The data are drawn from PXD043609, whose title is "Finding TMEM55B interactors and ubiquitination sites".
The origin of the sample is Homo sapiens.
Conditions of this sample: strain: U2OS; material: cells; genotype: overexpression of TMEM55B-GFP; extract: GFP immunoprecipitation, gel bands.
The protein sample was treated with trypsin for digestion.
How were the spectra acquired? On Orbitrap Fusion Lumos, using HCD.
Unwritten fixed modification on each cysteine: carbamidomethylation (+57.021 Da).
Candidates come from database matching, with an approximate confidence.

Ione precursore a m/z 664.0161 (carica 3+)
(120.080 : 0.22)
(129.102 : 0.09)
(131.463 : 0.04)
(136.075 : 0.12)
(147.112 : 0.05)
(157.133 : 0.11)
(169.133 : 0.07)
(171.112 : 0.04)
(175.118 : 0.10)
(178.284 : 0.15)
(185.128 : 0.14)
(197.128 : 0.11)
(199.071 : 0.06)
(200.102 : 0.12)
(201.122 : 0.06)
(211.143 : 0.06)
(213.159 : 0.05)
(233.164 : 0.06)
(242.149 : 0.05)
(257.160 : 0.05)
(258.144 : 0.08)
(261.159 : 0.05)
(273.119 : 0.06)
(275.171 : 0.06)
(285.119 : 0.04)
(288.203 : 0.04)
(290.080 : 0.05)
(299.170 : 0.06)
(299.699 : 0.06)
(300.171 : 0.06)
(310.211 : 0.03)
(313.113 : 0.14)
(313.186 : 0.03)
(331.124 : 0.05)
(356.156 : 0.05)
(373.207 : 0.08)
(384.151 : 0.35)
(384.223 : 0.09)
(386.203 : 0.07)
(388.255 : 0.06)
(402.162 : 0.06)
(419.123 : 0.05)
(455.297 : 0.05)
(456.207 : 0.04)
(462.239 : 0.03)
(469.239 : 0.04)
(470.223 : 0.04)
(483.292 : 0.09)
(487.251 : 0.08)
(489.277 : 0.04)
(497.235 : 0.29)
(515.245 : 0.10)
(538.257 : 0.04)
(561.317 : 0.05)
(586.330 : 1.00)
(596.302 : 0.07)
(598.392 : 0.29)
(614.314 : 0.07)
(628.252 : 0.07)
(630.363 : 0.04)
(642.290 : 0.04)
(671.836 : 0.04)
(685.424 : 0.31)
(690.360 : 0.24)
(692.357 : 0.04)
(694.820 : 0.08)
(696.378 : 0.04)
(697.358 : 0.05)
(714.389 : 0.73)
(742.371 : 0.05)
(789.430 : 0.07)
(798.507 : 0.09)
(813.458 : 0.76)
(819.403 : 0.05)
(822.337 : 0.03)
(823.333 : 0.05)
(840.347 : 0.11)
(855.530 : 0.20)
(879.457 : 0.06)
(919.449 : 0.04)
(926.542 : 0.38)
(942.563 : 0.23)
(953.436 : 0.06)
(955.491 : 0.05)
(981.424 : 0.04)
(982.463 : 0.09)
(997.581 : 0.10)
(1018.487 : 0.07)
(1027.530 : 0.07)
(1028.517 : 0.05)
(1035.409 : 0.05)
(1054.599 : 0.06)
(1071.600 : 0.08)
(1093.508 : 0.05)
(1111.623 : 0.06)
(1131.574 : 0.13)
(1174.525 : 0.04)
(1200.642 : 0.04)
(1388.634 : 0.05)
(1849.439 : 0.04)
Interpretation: ALAQVFCEESGLSPLLQK - confident
Theoretical neutral mass: 1989.0241 Da; Error: +1.2 ppm; Explained intensity: 25%; Bond coverage: 14 of 17; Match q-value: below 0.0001; Observed mass: 1989.026 Da; Order not fixed by the main ion series: A1-L2, A3-Q4, P14-L15
Assigned peaks:
mz,ion
120.08,immonium F
129.10,y1-18
147.11,y1
157.13,a2
185.13,b2
257.16,y2-18
258.14,y2-17
275.17,y2
299.17,int(AQV)
299.70,y5^2
313.19,int(LAQ)
384.22,b4
388.26,y3
419.12,int(CEE)
455.30,a5
483.29,b5
598.39,y5
630.36,b6
671.84,y12-18^2
685.42,y6
798.51,y7
855.53,y8
942.56,y9
1071.60,y10
1174.53,b11-18
1200.64,y11